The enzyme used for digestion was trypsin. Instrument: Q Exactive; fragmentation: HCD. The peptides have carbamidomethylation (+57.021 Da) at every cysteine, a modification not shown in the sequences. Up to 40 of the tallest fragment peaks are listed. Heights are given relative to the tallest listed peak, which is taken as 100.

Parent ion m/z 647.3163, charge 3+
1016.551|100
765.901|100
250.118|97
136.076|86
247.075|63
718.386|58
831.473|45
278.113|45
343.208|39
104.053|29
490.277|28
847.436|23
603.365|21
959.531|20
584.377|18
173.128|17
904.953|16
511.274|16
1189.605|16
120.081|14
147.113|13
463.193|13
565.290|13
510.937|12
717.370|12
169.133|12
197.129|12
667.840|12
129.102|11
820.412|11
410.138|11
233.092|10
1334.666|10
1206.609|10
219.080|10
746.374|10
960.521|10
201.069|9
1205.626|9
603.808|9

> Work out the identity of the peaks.
147.11  y1 +K
584.38  y5
1205.63  y10
1334.67  y11 +E
667.84  y11 2+
717.37  y12 2+ +V
765.90  y13 2+ +P
510.94  y13 3+
847.44  y14 2+ +Y
565.29  y14 3+
904.95  y15 2+ +D
247.08  b2 +MD
410.14  b3 +Y
129.10  y1-H2O
219.08  a2
104.05  Imm-M
120.08  Imm-F
136.08  Imm-Y
511.27  y13 3+ iso1

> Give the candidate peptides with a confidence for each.
MDYPVEDAFCKPQLVK (confident)